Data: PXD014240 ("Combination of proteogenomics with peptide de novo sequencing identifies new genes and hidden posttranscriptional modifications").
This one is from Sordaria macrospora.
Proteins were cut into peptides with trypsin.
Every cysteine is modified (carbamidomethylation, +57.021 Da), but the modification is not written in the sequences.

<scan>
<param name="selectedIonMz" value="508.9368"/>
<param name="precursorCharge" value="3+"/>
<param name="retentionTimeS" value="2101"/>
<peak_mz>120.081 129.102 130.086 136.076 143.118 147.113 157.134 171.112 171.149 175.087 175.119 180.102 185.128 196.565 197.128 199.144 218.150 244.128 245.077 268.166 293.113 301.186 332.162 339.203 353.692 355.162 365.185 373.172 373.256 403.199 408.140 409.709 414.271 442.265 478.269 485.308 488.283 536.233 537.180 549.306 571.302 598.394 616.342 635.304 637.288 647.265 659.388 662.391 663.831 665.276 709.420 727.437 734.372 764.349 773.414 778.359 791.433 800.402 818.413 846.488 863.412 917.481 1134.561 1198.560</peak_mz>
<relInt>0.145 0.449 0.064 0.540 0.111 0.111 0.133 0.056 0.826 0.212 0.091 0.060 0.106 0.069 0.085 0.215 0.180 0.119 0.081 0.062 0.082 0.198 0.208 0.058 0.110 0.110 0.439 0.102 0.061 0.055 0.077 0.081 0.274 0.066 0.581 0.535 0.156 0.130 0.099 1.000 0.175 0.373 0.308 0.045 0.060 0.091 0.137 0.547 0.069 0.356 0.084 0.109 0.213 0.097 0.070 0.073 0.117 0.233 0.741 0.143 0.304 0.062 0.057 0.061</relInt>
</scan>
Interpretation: VVKDEYELAIM(ox)AK (confidence 0.99)
Elemental formula: C68H113N15O22S
Precursor error: -1.3 ppm
Intensity explained: 70%
Bonds covered: 11 of 12
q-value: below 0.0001
Protein match: Xaa-Pro aminopeptidase (SMACR_04549, A0A8S8ZHE1)
Protein's organism: Sordaria macrospora
Measured neutral mass: 1523.789 Da
Order not fixed by the main ion series: none
What each peak is: y1 +K at 147.113, y2 +A at 218.150, y3 +M(ox) at 365.185, y4 +I at 478.269, y5 +A at 549.306, y6 +L at 662.391, y7 +E at 791.433, y10 +DEY at 1198.560, y11++ +K at 663.831, b2 +VV at 199.144, b4 +KD at 442.265, b5 +E at 571.302, b6 +Y at 734.372, b7 +E at 863.412, y1-H2O at 129.102, y1-NH3 at 130.086, y3-CH4SO at 301.186, y5-CH4SO at 485.308, y6-CH4SO at 598.394, y7-CH4SO at 727.437, y10-CH4SO at 1134.561, a2 at 171.149, a4 at 414.271, internal-LA-CO at 157.134, internal-LA at 185.128, internal-KD at 244.128, internal-DE at 245.077, internal-EY at 293.113, internal-AIM(ox) at 332.162, internal-KDE-H2O at 355.162, internal-KDE at 373.172, internal-AIM(ox)A at 403.199, internal-DEY at 408.140, internal-KDEY at 536.233, internal-DEYE at 537.180, immonium Y at 136.076